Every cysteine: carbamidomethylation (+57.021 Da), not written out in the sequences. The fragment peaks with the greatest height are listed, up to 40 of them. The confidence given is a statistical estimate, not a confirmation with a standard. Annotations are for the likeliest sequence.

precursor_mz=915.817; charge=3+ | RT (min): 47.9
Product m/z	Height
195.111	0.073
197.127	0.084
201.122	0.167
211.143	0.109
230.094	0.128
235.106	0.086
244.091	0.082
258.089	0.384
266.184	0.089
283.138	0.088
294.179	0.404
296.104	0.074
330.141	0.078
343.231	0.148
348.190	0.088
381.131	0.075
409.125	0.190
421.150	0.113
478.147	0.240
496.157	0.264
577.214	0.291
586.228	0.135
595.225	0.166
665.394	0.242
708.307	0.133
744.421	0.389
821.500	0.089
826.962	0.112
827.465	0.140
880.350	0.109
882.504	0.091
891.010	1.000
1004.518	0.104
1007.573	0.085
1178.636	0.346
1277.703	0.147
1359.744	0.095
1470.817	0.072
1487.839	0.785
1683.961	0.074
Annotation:
  343.231 y3
  665.394 y6
  821.500 y7
  1007.573 y8
  1178.636 y10
  1277.703 y11
  1487.839 y13
  744.421 y13²⁺
  1683.961 y15
  891.010 y16²⁺
  201.122 b2
  348.190 b3
  1470.817 y13-NH3
  882.504 y16-NH3²⁺
  195.111 internal PP
  197.127 internal PV
  211.143 internal PL
  235.106 internal FS
  244.091 internal EN
  294.179 internal PPV
Candidate peptides:
  SLFSSAENEPPVPLVGNWRPPQPVK (0.90)
Formula: C126H193N33O36
Calculated monoisotopic mass: 2744.4286 Da
Intensity explained: 60%
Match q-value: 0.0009
Stretches of unproven order: S1-L2, S4-E9, P11-V12, P13-L14, G16-N17, P20-Q22, P23-K25

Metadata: The peptides result from digestion with trypsin. For these spectra the fragmentation method was HCD.